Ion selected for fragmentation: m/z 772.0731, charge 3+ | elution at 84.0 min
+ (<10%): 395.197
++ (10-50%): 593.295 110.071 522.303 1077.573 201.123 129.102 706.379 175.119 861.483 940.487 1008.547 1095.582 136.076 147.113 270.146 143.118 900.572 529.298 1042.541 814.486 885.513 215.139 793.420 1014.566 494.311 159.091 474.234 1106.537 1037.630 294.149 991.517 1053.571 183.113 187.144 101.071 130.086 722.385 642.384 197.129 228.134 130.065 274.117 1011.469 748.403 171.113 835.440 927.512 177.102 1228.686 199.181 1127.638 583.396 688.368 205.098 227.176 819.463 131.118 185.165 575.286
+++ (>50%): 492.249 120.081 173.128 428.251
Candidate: GITLHPELFSIDN[Deamidated]GLLTPTM[Oxidation]K
Estimated confidence: 95%
Modifications: deamidation on N13 and oxidation on M20 | Formula: C104H168N24O33S | Mass error: +2.1 ppm | Share of listed intensity explained: 70% | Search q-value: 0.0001 | Species: Homo sapiens | Measured neutral mass: 2313.197 Da
Ions assigned:
492.249: y4
120.081: imm F
173.128: internal SI-CO
428.251: y4-CH4SO
593.295: y5
110.071: imm H
522.303: b5
1077.573: b10-H2O
201.123: internal SI
129.102: y1-H2O
706.379: y6
861.483: b8
1008.547: b9
1095.582: b10
147.113: y1
143.118: a2
529.298: y5-CH4SO
1042.541: y10-CH4SO
215.139: internal IT
494.311: a5
474.234: y4-H2O
1106.537: y10
294.149: y2
991.517: y9
183.113: internal SI-H2O
187.144: internal IT-CO
130.086: y1-NH3
642.384: y6-CH4SO
197.129: internal IT-H2O
748.403: b7
171.113: b2
927.512: y9-CH4SO
199.181: internal LL-CO
688.368: y6-H2O
227.176: internal LL
819.463: y7
575.286: y5-H2O
395.197: y3

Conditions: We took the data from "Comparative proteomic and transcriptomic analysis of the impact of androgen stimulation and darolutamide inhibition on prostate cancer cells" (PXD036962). Biological source: Homo sapiens. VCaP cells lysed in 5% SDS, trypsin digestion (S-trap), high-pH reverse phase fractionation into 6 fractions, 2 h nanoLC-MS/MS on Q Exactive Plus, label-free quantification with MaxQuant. Sample conditions: strain: VCaP; material: prostate cancer cell line. The proteins had been digested by trypsin. The fragmentation method was HCD, and the measurements were made on Q Exactive Plus.